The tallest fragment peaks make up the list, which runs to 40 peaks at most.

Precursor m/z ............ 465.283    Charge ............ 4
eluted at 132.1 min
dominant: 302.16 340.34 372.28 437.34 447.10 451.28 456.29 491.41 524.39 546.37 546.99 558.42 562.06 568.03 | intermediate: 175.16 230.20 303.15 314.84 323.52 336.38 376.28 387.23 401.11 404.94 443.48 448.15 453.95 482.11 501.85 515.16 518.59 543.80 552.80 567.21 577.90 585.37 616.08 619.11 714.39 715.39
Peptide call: (tmt)-RIEDLEK(tmt)EVLR
Chance of being right: 99%
PTMs: a TMT 6/10/11-plex tag on the N-terminus and a TMT 6/10/11-plex tag on K7; Chemical formula: C76[13C]8H146N20[15N]2O24; Intensity explained: 36%; Observed mass: 1857.103 Da
Peaks accounted for: 558.42 is y7²⁺ | 372.28 is b4²⁺ | 562.06 is b10³⁺ | 524.39 is b9³⁺ | 491.41 is b8³⁺ | 437.34 is y5²⁺ | 616.08 is y8²⁺ | 501.85 is y6²⁺ | 387.23 is y3 | 175.16 is y1 | 314.84 is b3²⁺

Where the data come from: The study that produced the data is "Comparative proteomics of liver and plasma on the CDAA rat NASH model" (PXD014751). The sample material stems from Rattus norvegicus. Experimental condition: strain: Han Wistar (RjHan:WI); time: 12 weeks on diet; diet: CDAA and CSAA animals mixed in one TMT plex. The proteins underwent trypsin digestion. Spectra from Orbitrap Fusion Lumos, fragmentation method CID. Fragment tolerance: 0.5 m/z.